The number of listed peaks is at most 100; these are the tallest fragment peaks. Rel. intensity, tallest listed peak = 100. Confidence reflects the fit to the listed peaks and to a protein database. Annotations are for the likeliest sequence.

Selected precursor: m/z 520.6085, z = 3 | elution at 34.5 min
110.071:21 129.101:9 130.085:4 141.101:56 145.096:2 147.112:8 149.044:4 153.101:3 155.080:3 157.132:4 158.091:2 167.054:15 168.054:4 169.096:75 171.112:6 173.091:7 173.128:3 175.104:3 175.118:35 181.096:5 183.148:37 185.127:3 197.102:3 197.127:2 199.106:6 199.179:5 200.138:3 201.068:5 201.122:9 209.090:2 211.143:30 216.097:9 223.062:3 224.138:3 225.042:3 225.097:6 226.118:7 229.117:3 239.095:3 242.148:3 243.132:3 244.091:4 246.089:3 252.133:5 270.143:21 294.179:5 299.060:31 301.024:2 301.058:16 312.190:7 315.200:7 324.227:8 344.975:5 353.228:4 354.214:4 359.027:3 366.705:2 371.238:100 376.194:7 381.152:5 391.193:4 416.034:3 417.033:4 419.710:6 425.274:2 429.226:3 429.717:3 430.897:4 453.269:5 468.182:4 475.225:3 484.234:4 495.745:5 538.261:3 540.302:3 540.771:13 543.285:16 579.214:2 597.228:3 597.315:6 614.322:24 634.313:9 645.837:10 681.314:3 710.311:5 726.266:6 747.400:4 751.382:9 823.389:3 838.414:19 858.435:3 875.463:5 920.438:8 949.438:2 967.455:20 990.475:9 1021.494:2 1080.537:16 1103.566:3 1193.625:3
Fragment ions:
  175.12 y1 +R
  371.24 y3 +PV
  543.29 y5 +GD
  614.32 y6 +A
  751.38 y7 +H
  376.19 y7²⁺
  838.41 y8 +S
  419.71 y8²⁺
  967.46 y9 +E
  484.23 y9²⁺
  1080.54 y10 +I
  540.77 y10²⁺
  1193.63 y11 +I
  597.32 y11²⁺
  645.84 y12²⁺ +P
  430.90 y12³⁺
  169.10 b2 +PA
  270.14 b3 +T
  158.09 y1-NH3
  353.23 y3-H2O
  354.21 y3-NH3
  949.44 y9-H2O
  475.23 y9-H2O²⁺
  252.13 b3-H2O
  141.10 a2
  242.15 a3
  145.10 int(AT-CO)
  155.08 int(AT-H2O)
  171.11 int(TP-CO)
  173.09 int(AT)
  181.10 int(TP-H2O)
  183.15 int(PI-CO)
  197.10 int(SH-CO)
  197.13 int(PV)
  199.11 int(TP)
  211.14 int(PI)
  225.10 int(SH)
  243.13 int(IE)
  244.09 int(AGD)
  294.18 int(TPI-H2O)
  312.19 int(TPI)
  324.23 int(PII)
  381.15 int(HAGD)
  425.27 int(TPII)
  453.27 int(PIIE)
  540.30 int(PIIES)
  110.07 imm(H)
Candidates: {"PATPIIESHAGDPVR": 0.99}
Modified residues: none; Matched intensity: 69%; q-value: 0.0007; Source protein: Plastocyanin-like domain-containing protein (NITMOv2_3660, A0A0K2GHG0); Residues: 1484-1498; Taxon: Nitrospira moscoviensis; Observed mass: 1558.804 Da; Residues whose order the peaks leave open: P1-A2, G11-D12, P13-V14

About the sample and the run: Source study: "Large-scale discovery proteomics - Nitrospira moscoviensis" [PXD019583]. Sampled organism(s): Nitrospira moscoviensis. enzyme=trypsin. Instrument of acquisition: Q Exactive.